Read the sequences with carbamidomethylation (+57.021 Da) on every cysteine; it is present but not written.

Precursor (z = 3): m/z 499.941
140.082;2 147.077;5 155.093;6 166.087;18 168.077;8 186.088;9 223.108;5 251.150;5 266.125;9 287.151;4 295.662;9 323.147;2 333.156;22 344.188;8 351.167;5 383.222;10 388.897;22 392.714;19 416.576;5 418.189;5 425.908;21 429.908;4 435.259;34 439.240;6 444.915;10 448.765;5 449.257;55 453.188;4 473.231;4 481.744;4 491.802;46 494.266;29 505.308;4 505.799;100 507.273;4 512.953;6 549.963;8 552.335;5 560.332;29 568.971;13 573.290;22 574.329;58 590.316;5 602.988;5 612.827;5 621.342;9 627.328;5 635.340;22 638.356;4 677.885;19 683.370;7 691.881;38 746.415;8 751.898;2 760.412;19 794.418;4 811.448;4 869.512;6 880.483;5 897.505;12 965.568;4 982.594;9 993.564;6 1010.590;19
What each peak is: y1 +F 166.087; y2 +G 223.108; y3 +Q 351.167; y7 811.448; b4 590.316; b4(2+) 295.662; b5(2+) +P 344.188; b6(2+) +P 392.714; b7 +I 897.505; b7(2+) 449.257; b8 +I 1010.590; b8(2+) 505.799; b9(2+) +H 574.329; b10(2+) +Q 638.356; y3-18 333.156; y7-17 794.418; b4-17 573.290; b4-17(2+) 287.151; b7-17 880.483; b8-17 993.564; a7 869.512; a8 982.594; precursor-17(3+) 494.266; int. QG 186.088; int. IH 251.150; int. HQ 266.125; int. HQG 323.147
Proposed peptide: RRYNPPIIHQGF - almost certain, 99%
Monoisotopic mass: 1496.8001 Da
Intensity explained: 52%
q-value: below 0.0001
Protein: C-C motif chemokine 6 (Ccl6, P27784)
Protein positions: 32-43
Neutral mass: 1496.801 Da
Order taken from the database: R1-N4

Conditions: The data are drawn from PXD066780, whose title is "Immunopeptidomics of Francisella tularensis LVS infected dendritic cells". No enzymatic digestion preceded the measurement of these peptides. The instrument in this experiment was Q Exactive.